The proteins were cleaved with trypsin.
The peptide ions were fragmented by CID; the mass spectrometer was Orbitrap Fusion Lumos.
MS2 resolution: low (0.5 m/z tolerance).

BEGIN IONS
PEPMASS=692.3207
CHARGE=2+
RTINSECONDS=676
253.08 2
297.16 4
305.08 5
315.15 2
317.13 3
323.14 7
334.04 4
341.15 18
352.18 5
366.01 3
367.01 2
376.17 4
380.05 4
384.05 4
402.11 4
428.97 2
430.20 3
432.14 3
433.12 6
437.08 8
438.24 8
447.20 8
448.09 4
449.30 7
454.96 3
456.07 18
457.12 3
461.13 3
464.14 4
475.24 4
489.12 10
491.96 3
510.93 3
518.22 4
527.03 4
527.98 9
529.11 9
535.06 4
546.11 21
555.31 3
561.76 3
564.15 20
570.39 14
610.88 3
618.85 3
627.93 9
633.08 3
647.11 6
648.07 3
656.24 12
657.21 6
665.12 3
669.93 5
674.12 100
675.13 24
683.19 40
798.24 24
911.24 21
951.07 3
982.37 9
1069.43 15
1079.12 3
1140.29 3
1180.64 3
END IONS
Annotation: 305.08 y3, 376.17 y4, 433.12 y5, 798.24 y7, 911.24 y8, 982.37 y9, 1069.43 y10, 627.93 y12++, 315.15 b3, 402.11 b4, 297.16 b3-H2O, 384.05 b4-H2O, 456.07 b5-NH3, 570.39 y6 or y11++, 683.19 parent-H2O++, 457.12 b5-NH3 isotope
Peptide matches:
1. ENASAIC(+125.05)HGATGK	99%
Modifications: N-ethylmaleimide on C7 | Chemical formula: C56H90N18O21S | Monoisotopic mass: 1382.6249 Da | Mass error: +1.4 ppm | Share of listed intensity explained: 33% | Order not fixed by the main ion series: N2-A3, C7-H8, T11-K13